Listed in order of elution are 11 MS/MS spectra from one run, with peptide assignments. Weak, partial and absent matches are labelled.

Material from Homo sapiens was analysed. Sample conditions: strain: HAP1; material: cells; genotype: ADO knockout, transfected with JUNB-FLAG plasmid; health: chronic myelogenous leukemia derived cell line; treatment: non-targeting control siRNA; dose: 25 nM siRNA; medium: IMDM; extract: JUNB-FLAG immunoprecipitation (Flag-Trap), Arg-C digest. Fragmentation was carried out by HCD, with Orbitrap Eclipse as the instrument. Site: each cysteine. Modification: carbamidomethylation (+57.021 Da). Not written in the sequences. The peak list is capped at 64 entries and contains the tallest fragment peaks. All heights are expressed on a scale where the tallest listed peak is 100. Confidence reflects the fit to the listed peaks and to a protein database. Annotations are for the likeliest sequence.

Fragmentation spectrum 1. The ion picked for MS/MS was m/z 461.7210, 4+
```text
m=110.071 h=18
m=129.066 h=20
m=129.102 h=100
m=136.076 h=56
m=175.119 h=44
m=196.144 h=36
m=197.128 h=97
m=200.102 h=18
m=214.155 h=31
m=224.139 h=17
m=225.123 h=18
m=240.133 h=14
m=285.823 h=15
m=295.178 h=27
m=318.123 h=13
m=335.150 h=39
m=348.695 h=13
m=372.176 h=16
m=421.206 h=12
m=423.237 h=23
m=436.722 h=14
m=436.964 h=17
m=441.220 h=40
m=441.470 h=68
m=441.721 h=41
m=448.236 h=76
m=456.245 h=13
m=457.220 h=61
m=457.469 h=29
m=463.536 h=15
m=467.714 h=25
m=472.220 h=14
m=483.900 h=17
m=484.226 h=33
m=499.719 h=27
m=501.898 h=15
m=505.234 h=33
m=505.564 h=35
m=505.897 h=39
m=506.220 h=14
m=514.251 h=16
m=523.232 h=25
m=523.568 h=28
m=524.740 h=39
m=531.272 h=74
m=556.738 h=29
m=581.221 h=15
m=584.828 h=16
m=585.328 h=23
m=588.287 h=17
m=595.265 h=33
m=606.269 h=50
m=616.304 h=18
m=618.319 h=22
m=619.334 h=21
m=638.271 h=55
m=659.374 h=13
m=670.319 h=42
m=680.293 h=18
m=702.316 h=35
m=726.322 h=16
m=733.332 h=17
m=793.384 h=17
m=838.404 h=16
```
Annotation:
* 136.08 = immonium Y
* 175.12 = y1
* 214.16 = a2
* 224.14 = b2-H2O
* 225.12 = b2-NH3
* 295.18 = b3-H2O
* 318.12 = y2-NH3
* 335.15 = y2
* 423.24 = b4-H2O
* 448.24 = y3
* 457.22 = parent-H2O(4+)
* 457.47 = parent-NH3(4+)
* 467.71 = y7-CH4SO(2+)
* 499.72 = y7(2+)
* 524.74 = y8-CH4SO(2+)
* 531.27 = y4-CH4SO
* 556.74 = y8(2+)
* 595.27 = y4
* 606.27 = y9-CH4SO(2+)
* 616.30 = b10-H2O(2+)
* 638.27 = y9(2+)
* 670.32 = y10-CH4SO(2+)
* 702.32 = y10(2+)
* 838.40 = y6
Peptide call: QLAQKYNCDKM[+15.9949]ICR
Estimated confidence: high
Not ruled out: -
Protein's organism: Homo sapiens | Residues the ladder does not order: Q1-Q4, D9-K10

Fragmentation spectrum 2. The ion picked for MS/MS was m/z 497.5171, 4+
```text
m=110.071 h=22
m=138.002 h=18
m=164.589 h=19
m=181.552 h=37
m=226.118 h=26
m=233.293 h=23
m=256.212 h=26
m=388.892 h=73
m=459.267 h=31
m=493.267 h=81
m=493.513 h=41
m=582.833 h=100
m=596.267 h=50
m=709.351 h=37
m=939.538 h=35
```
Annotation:
* 110.07 = immonium H
* 226.12 = internal-PQ
* 388.89 = y10(3+)
* 459.27 = y4
* 582.83 = y10(2+)
* 596.27 = b5
* 709.35 = b6
Peptide call: HTLDELNPQKSKHQGVR
Estimated confidence: fairly high
Not ruled out: -
Protein's organism: Homo sapiens | Residues the ladder does not order: H1-E5, P8-H13, Q14-R17

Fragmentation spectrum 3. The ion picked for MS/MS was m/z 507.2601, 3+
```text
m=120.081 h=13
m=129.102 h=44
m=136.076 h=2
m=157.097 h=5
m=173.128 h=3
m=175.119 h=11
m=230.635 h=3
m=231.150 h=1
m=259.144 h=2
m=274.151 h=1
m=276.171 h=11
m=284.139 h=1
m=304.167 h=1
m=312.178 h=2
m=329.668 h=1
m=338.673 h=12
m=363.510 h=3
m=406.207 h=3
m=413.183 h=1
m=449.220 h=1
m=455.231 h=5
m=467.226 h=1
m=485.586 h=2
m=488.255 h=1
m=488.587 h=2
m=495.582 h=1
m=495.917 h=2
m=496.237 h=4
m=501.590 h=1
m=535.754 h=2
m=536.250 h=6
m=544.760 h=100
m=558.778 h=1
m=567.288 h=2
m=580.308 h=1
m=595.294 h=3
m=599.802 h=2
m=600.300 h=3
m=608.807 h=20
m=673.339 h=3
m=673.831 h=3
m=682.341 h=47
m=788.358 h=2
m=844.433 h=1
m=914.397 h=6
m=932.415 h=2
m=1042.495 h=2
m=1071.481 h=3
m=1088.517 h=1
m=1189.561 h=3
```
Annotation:
* 120.08 = immonium F
* 129.10 = a2
* 157.10 = b2
* 175.12 = y1
* 274.15 = y4(2+)
* 276.17 = a3
* 284.14 = internal-PW
* 304.17 = b3
* 329.67 = y5-H2O(2+)
* 338.67 = y5(2+)
* 406.21 = y9(3+)
* 413.18 = internal-PWE
* 455.23 = y10(3+)
* 488.26 = y11(3+)
* 488.59 = y11(3+) iso1
* 496.24 = y7(2+)
* 501.59 = parent-NH3(3+)
* 535.75 = y8-H2O(2+)
* 536.25 = y8-NH3(2+)
* 544.76 = y8(2+)
* 599.80 = y9-H2O(2+)
* 600.30 = y9-NH3(2+)
* 608.81 = y9(2+)
* 673.83 = y10-NH3(2+)
* 682.34 = y10(2+)
* 788.36 = y6-NH3
* 844.43 = b7
* 1071.48 = y8-NH3
* 1088.52 = y8
Peptide call: GVFKPWEERTDR
Estimated confidence: high
Not ruled out: -
Protein's organism: Homo sapiens | Residues the ladder does not order: W6-E7, R9-D11

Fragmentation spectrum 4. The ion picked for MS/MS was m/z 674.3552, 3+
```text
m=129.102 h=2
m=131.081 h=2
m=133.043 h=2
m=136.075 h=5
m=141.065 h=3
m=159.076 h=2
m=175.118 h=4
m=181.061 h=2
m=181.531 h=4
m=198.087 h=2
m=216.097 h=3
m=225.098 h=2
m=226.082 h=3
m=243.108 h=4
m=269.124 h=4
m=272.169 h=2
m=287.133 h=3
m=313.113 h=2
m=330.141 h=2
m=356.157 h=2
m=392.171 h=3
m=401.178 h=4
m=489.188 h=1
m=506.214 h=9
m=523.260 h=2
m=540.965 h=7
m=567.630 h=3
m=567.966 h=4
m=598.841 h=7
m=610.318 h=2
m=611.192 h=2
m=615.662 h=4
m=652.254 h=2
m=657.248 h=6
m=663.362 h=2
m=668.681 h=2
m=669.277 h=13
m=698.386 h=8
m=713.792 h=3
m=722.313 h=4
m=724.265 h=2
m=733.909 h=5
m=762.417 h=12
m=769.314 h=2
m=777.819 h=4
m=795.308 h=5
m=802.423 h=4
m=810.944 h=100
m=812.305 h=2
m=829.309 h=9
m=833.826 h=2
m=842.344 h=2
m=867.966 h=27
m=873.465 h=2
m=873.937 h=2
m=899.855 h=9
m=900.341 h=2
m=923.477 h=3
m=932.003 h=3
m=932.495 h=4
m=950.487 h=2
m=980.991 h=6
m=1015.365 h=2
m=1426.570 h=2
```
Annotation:
* 131.08 = a2
* 141.07 = b2-H2O
* 159.08 = b2
* 175.12 = y1
* 198.09 = internal-SQ-H2O
* 216.10 = internal-SQ
* 243.11 = internal-QN
* 269.12 = b3-H2O
* 287.13 = b3
* 330.14 = internal-SQN
* 401.18 = b4
* 598.84 = y10(2+)
* 668.68 = parent-NH3(3+)
* 698.39 = y12(2+)
* 733.91 = y13(2+)
* 762.42 = y14(2+)
* 802.42 = y15-NH3(2+)
* 810.94 = y15(2+)
* 867.97 = y16(2+)
* 923.48 = y17-NH3(2+)
* 932.00 = y17(2+)
Peptide call: ASQNPGAAQPRDVALLQER
Estimated confidence: fairly high
Not ruled out: -
Protein's organism: Homo sapiens | Residues the ladder does not order: A1-S2, A8-Q9, P10-E18

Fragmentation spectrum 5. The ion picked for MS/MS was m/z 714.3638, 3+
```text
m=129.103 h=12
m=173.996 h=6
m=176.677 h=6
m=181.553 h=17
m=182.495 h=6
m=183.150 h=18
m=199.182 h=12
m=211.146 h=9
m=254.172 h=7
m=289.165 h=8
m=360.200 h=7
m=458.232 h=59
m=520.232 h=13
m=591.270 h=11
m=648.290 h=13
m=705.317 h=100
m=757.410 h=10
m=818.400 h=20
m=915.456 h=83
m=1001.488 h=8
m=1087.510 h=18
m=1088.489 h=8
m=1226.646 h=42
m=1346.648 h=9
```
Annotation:
* 183.15 = internal-PL-CO
* 199.18 = a2
* 211.15 = internal-PL
* 289.17 = y3
* 360.20 = y4
* 458.23 = y10(2+)
* 520.23 = y5
* 591.27 = y6
* 648.29 = y7
* 705.32 = y8
* 818.40 = y9
* 915.46 = y10
* 1087.51 = y12
* 1226.65 = b14
Peptide call: LIKVESAAGGGAGDPLGGACAGGR
Estimated confidence: fairly high
Not ruled out: -
Protein's organism: Homo sapiens | Residues the ladder does not order: L1-A12, G13-D14, G22-R24

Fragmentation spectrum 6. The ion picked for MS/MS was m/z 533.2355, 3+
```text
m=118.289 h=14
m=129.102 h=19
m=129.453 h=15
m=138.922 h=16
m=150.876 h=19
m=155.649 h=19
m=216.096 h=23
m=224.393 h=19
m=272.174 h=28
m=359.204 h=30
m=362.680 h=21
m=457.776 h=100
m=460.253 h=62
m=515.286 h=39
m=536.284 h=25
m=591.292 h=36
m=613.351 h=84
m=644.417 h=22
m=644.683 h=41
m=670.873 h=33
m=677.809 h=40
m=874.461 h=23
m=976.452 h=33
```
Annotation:
* 216.10 = a2
* 272.17 = y2
* 359.20 = y3
* 460.25 = y4
* 591.29 = y5
* 677.81 = y11(2+)
Peptide call: NEWKMM[+15.9949]GNMTSPR
Estimated confidence: low
Not ruled out: NEWKM[+15.9949]MGNMTSPR [low]
Localization is not certain.
Protein's organism: Homo sapiens

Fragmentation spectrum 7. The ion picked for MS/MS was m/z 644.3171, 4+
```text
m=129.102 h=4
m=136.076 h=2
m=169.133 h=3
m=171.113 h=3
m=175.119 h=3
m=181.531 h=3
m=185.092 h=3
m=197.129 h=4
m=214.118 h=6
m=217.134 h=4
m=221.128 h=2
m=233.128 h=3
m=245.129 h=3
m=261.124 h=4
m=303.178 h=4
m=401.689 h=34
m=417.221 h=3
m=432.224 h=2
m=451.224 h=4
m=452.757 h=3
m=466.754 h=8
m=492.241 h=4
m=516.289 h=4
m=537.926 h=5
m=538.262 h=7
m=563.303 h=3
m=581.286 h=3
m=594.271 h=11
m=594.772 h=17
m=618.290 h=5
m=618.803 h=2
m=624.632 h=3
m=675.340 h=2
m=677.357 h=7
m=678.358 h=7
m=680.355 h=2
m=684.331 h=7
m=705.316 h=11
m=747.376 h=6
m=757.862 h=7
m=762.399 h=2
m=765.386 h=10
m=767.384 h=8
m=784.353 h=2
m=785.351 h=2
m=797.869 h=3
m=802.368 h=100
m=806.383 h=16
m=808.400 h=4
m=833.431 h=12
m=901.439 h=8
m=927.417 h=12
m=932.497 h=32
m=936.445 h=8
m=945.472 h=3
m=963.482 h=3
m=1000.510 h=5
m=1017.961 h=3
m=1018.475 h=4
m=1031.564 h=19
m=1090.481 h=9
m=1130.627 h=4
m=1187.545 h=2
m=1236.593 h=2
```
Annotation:
* 171.11 = b2
* 175.12 = y1
* 492.24 = y4
* 537.93 = y14(3+)
* 538.26 = y14(3+) iso1
* 618.80 = y11(2+)
* 677.36 = y6
* 678.36 = b7
* 684.33 = y12(2+)
* 747.38 = b8-H2O
* 757.86 = y13(2+)
* 765.39 = b8
* 797.87 = y14-NH3(2+)
* 806.38 = y14(2+)
* 808.40 = y7
* 945.47 = b10-H2O
* 963.48 = b10
* 1236.59 = y11
Peptide call: LGAHEGLSPTPFMNSNLMGKTSER
Estimated confidence: fairly high
Not ruled out: -
Protein's organism: Homo sapiens | Residues the ladder does not order: L1-G2, A3-L7, P9-T10, N14-L17, G19-K20, T21-E23

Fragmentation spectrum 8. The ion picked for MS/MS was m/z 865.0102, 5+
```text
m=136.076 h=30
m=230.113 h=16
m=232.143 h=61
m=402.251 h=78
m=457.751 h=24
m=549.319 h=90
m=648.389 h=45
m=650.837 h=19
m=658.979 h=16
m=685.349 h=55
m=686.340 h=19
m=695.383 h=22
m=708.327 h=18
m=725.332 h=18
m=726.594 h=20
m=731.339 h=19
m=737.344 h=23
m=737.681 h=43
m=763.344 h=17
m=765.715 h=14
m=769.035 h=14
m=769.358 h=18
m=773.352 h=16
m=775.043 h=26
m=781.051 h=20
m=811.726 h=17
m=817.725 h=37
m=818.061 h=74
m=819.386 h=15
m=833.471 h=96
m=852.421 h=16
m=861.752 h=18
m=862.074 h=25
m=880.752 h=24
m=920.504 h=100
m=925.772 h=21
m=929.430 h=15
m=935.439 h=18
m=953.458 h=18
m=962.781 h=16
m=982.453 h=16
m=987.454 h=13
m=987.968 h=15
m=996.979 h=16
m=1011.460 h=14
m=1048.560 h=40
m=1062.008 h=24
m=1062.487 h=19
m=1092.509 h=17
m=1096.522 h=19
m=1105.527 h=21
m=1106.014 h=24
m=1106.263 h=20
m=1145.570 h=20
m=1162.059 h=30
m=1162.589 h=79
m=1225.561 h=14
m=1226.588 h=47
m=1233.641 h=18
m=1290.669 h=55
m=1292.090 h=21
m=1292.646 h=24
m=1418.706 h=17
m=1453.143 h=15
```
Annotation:
* 136.08 = immonium Y
* 230.11 = internal-TQ
* 232.14 = y2
* 402.25 = y4
* 457.75 = b7(2+)
* 549.32 = y5
* 648.39 = y6
* 650.84 = b11(2+)
* 685.35 = b5
* 708.33 = b18(3+)
* 737.34 = b19(3+)
* 737.68 = b19(3+) iso1
* 775.04 = b20(3+)
* 817.73 = b21(3+)
* 818.06 = b21(3+) iso1
* 833.47 = y8
* 852.42 = b14(2+)
* 920.50 = y9
* 987.97 = b17-NH3(2+)
* 1048.56 = y10
* 1062.01 = b18(2+)
* 1145.57 = y11-NH3
* 1162.06 = b20(2+)
* 1233.64 = y12
* 1290.67 = y13
Peptide call: RHIYDTKLGTDKCDNSSMSLQMGYTQGANQSGQVFGLGR
Estimated confidence: high
Not ruled out: -
Protein's organism: Homo sapiens | Residues the ladder does not order: R1-D5, T6-K7, L8-D11, K12-D14, N15-M18, M22-Q26, A28-N29, G32-Q33, G36-L37, G38-R39

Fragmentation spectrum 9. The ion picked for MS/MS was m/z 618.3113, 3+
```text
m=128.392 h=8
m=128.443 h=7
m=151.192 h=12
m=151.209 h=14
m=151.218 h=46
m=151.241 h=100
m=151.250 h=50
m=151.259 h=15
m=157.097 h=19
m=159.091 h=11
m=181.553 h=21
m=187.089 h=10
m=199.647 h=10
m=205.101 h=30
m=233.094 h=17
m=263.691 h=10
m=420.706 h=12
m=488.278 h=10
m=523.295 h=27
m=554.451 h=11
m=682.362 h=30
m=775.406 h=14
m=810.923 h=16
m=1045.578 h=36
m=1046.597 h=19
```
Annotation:
* 159.09 = immonium W
* 205.10 = a2
* 233.09 = b2
* 523.30 = y9(2+)
* 682.36 = y12(2+)
* 775.41 = y13(2+)
* 810.92 = y14(2+)
* 1045.58 = y9
Peptide call: TMAWGNFPAEKGQLFR
Estimated confidence: fairly high
Not ruled out: -
Protein's organism: Homo sapiens | Residues the ladder does not order: T1-M2, G5-F7, P8-R16

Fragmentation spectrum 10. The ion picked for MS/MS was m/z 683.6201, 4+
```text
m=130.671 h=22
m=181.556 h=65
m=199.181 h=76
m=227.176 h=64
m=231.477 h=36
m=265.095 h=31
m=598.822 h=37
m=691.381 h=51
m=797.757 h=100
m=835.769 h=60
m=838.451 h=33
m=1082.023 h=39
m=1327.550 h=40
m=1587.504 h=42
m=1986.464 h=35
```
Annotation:
* 199.18 = a2
* 227.18 = b2
* 691.38 = y6
* 797.76 = y20(3+)
* 835.77 = y21(3+)
* 838.45 = y7
Peptide call: LLNPNIAKMKEDILYHFNLTTSR
Estimated confidence: low
Not ruled out: -

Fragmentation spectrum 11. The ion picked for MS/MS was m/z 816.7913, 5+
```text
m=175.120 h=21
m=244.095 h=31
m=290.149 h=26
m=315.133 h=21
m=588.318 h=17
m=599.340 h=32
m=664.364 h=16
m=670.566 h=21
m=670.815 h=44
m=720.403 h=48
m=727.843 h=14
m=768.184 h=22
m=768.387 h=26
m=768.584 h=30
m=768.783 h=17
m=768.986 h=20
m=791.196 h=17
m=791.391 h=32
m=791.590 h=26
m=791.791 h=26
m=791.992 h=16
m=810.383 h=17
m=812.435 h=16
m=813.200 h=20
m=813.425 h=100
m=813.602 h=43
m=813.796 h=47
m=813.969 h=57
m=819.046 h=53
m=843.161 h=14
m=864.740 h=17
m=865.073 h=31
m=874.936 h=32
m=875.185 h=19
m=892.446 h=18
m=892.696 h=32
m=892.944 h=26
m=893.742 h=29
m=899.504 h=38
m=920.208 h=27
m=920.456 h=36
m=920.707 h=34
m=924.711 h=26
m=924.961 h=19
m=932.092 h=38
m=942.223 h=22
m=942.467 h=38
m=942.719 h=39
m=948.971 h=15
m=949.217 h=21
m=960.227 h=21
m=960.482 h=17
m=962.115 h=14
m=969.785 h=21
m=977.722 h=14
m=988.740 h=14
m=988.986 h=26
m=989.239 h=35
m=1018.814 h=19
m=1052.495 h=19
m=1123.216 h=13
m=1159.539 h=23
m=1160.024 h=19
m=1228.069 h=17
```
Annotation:
* 175.12 = y1
* 244.10 = b3
* 290.15 = y2
* 315.13 = b4
* 588.32 = y14(3+)
* 599.34 = y10(2+)
* 720.40 = y12(2+)
* 768.18 = y32(5+)
* 768.39 = y32(5+) iso1
* 768.58 = y32(5+) iso2
* 768.78 = y32(5+) iso3
* 812.44 = b9
* 813.20 = parent-H2O(5+)
* 813.43 = b16(2+)
* 819.05 = b22(3+)
* 864.74 = y20(3+)
* 865.07 = y20(3+) iso1
* 893.74 = y21(3+)
* 932.09 = y22(3+)
* 969.79 = y23(3+)
* 1018.81 = y24(3+)
* 1052.50 = y25(3+)
* 1123.22 = y27(3+)
* 1228.07 = y19(2+)
Peptide call: GADAAQAKVLTFLDSHCECNEHWLEPLLERVAEDR
Estimated confidence: high
Not ruled out: -
Protein's organism: Homo sapiens | Residues the ladder does not order: G1-D3, A5-K8, C17-E21, L24-E25, P26-E33